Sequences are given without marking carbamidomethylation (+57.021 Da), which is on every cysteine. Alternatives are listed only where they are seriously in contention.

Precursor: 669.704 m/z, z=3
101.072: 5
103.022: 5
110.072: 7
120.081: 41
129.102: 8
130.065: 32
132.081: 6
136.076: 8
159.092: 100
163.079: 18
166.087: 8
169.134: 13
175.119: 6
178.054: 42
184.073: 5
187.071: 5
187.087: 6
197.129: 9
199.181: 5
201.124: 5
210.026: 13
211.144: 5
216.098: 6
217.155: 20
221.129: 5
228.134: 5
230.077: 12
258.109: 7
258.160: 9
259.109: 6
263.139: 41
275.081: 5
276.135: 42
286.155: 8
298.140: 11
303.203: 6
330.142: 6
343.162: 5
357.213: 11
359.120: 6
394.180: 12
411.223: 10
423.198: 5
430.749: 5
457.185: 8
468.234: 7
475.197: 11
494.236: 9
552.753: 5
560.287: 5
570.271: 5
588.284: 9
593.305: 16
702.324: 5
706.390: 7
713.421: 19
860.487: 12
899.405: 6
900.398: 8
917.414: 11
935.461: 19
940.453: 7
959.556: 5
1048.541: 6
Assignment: AVHDAVLNDLVFPAEIVGK
Assignment confidence: confident
Other contenders: none in contention
Formula: C92H147N23O27
Peptide ends: one end was not made by the enzyme
Fragment annotation: 303.203 y3 | 713.421 y7 | 357.213 y7 2+ | 860.487 y8 | 430.749 y8 2+ | 959.556 y9 | 423.198 b4 | 494.236 b5 | 593.305 b6 | 706.390 b7 | 935.461 b9 | 468.234 b9 2+ | 1048.541 b10 | 129.102 y1-H2O | 298.140 int PAE | 343.162 int LND | 411.223 int PAEI | 110.072 imm H | 120.081 imm F

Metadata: The specimen is from Macrostomum lignano. Experimental condition: strain: DV1; material: tail tissue; extract: deglycosylated. The proteins had been digested by trypsin. Recorded with HCD fragmentation (instrument: Q Exactive).